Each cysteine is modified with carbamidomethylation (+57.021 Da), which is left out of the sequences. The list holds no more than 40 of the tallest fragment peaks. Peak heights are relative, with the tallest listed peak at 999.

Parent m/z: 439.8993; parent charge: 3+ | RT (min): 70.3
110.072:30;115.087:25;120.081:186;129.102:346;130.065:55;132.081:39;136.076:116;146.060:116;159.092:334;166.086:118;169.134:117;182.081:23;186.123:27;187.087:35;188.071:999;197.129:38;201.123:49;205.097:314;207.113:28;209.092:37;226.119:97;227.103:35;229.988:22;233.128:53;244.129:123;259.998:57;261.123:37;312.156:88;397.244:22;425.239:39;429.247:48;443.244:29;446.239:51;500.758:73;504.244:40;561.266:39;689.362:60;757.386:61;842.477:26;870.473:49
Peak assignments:
205.097 y1 +W
244.129 b2 +KD
504.244 b4 +PY
561.266 b5 +G
689.362 b6 +K
443.244 b8++ +PV
500.758 b9++ +D
187.087 y1-H2O
226.119 b2-H2O
227.103 b2-NH3
312.156 int. PVD
425.239 int. PVDI
446.239 int. PYGK
136.076 imm(Y)
159.092 imm(W)
Top hit: KDPYGKPVDIW, probability 0.50; or KDPYGKPVDLW, probability 0.50
These differ only by I and L, which have the same mass.
Measured neutral mass: 1316.676 Da

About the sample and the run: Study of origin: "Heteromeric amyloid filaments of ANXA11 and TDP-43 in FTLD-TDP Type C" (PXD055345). Species of origin: Homo sapiens. Sample details: material: prefrontal cortex, sarkosyl-insoluble filament extract; clinical group: FTLD-TDP type C; extract: sarkosyl-insoluble, chymotrypsin digest; fraction: 3. Protein digestion was performed with chymotrypsin. Measured on Q Exactive Plus (HCD).